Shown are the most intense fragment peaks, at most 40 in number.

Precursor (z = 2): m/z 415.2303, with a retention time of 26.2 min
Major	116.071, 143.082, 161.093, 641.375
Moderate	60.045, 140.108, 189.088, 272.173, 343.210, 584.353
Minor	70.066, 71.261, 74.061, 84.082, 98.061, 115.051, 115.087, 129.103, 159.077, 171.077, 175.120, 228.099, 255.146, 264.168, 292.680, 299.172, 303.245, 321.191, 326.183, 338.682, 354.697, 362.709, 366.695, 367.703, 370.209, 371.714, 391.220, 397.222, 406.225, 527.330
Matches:
1) STGGK(prop)APR [90%]
Mods: propionylation on K5
Formula: C34H60N12O12
Monoisotopic mass: 828.4454 Da
Error: +0.8 ppm
Bond coverage: 7 of 7
Observed mass: 828.446 Da
Order not fixed by the main ion series: none
Peak labels:
641.375,y(6)
161.093,a(2)
189.088,b(2)
343.210,y(3)
272.173,y(2)
584.353,y(5)
60.045,a(1)
171.077,b(2)-18
299.172,int. GGK(prop)
255.146,y(2)-17
371.714,y(7)(2+)
406.225,p-18(2+)
527.330,y(4)
321.191,y(6)(2+)
264.168,y(4)(2+)
292.680,y(5)(2+)
74.061,imm T
228.099,b(3)-18
175.120,y(1)
362.709,y(7)-18(2+)
159.077,int. TG
326.183,y(3)-17
70.066,imm P
370.209,int. GGK(prop)A
115.051,int. GG

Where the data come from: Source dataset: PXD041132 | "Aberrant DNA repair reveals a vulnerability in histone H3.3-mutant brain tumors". The analysed material came from Homo sapiens. Sample details: strain: U2OS; material: cells (histone gel bands from total extract). Protein digestion was performed with trypsin. Note that the data were acquired on Q Exactive HF with HCD fragmentation.